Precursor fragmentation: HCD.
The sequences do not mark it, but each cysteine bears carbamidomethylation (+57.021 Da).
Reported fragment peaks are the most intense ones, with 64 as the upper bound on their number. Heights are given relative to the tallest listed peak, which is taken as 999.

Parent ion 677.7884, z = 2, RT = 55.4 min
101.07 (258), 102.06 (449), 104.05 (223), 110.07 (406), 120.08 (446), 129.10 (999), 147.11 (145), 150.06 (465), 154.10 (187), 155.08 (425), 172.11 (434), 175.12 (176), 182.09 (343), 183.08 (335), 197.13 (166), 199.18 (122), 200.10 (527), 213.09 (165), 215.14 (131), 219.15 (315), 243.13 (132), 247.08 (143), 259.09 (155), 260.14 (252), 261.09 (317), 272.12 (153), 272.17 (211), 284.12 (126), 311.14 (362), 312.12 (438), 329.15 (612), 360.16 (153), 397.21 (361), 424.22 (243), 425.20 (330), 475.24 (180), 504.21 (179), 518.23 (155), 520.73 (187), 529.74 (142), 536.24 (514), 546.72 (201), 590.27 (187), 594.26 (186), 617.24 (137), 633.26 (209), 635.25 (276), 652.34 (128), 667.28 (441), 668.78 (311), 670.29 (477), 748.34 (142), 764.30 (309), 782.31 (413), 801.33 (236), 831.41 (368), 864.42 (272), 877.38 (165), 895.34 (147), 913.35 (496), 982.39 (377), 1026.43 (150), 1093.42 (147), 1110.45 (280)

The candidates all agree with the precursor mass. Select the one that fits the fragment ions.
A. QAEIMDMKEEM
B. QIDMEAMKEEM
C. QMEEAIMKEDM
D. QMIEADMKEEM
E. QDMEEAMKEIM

A; QAEIMDMKEEM. Matched b and y ions per candidate: 8 for A, 3 for B, 1 for C, 5 for D and 2 for E.

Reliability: 99%
Peak identities: 101.07 [a1]; 102.06 [immonium E]; 104.05 [immonium M]; 150.06 [y1]; 172.11 [a2]; 182.09 [b2-H2O]; 183.08 [b2-NH3]; 200.10 [b2]; 215.14 [int(EI-CO)]; 243.13 [int(EI)]; 247.08 [int(MD)]; 259.09 [int(EE)]; 260.14 [int(MK)]; 261.09 [y2-H2O]; 311.14 [b3-H2O]; 312.12 [b3-NH3]; 329.15 [b3]; 360.16 [int(IMD)]; 424.22 [b4-H2O]; 425.20 [b4-NH3]; 504.21 [int(DMKE)]; 518.23 [y4-H2O]; 529.74 [b9-H2O++]; 536.24 [y4]; 594.26 [b10-H2O++]; 667.28 [y5]; 668.78 [precursor-H2O++]; 670.29 [b6-H2O]; 764.30 [y6-H2O]; 782.31 [y6]; 801.33 [b7-H2O]; 895.34 [y7-H2O]; 913.35 [y7]; 1026.43 [y8]